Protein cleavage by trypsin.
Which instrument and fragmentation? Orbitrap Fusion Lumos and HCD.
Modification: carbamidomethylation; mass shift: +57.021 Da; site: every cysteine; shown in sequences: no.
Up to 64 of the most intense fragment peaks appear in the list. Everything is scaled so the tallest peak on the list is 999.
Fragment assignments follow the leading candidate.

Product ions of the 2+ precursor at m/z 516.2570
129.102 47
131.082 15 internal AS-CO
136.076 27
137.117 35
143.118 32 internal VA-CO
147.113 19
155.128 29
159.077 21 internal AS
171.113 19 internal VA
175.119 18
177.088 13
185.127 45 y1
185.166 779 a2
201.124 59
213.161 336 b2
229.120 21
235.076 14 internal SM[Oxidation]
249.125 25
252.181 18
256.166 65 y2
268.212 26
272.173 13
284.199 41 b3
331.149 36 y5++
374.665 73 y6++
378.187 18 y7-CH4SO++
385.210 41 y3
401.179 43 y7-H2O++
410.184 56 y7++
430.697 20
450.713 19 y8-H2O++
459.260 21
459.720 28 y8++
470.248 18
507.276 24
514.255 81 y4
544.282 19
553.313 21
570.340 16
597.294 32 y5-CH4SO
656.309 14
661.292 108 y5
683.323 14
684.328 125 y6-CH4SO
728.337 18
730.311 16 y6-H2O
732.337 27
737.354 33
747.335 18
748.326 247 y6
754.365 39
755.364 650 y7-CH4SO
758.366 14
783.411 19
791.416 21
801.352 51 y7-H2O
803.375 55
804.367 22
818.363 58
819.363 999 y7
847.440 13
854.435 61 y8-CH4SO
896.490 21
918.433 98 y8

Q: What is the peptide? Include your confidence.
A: LVASM[Oxidation]EEAR[Label:13C(6)15N(4)]
How sure: high, 99%

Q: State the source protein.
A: Plectin (PLEC, Q15149), residues 2685 to 2693.

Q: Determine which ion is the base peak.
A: You are looking at y7 at m/z 819.363, which corresponds to the last 7 residues (ASMEEAR), charge 1+.